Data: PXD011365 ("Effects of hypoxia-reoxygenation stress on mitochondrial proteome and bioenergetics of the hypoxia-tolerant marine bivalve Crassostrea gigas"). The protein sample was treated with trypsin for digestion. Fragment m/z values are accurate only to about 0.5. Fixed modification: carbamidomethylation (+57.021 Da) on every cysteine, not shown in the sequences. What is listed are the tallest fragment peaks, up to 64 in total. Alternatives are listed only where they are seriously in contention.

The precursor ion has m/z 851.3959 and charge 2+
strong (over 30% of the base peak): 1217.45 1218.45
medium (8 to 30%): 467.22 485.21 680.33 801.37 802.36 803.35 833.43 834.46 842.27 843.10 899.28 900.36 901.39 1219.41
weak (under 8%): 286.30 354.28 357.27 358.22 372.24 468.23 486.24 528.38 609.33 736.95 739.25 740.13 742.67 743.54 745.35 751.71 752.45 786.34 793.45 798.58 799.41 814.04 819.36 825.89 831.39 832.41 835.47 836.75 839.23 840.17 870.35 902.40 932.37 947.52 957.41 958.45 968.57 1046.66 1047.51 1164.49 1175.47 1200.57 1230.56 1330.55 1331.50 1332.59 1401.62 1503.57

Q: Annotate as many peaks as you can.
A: 739.25 [y6]; 870.35 [y7]; 957.41 [y8]; 1217.45 [y10]; 609.33 [y10^2+]; 1330.55 [y11]; 1401.62 [y12]; 372.24 [b4]; 485.21 [b5]; 745.35 [b7]; 832.41 [b8]; 1164.49 [b11]; 467.22 [b5-18]; 842.27 [p-18^2+]; 843.10 [p-17^2+]; 486.24 [b5 isotope]; 740.13 [y6 isotope]; 958.45 [y8 isotope]; 1218.45 [y10 isotope]; 1331.50 [y11 isotope]

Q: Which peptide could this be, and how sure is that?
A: AQTALPYSMNSEFSR
How sure: 0.99

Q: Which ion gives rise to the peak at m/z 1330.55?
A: Ion: y11. m/z: 1330.55. Corresponds to the last 11 residues (LPYSMNSEFSR), charge 1+.

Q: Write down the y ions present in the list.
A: y6, y7, y8, y10, y11 and y12.